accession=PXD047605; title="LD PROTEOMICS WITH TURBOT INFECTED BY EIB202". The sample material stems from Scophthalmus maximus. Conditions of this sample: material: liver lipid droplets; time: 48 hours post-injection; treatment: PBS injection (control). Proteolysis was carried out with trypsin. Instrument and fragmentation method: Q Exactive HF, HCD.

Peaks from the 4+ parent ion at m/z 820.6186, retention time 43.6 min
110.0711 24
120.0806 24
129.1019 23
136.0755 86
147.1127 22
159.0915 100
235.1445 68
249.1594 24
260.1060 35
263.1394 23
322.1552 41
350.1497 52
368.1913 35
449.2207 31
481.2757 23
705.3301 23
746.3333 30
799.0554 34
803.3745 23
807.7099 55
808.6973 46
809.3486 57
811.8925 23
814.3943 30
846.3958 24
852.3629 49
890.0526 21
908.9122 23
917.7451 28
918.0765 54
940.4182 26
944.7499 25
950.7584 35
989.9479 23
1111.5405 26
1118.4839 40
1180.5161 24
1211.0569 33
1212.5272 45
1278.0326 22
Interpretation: VYWYLMGMGDDVSM(+15.99)HTAHWHGHNVEYK (highly likely, 85%)
Modifications: oxidation on M14 | Error: +8.9 ppm | Order taken from the database: V1-Y2, G7-M8, G9-Y26
Fragment annotation: 110.0711 H immonium; 129.1019 y1-H2O; 136.0755 Y immonium; 147.1127 y1; 159.0915 W immonium; 235.1445 a2; 263.1394 b2; 449.2207 b3; 852.3629 y22^3; 890.0526 y23^3; 1118.4839 y19^2; 1180.5161 y21-CH4SO^2; 1212.5272 y21^2; 1278.0326 y22^2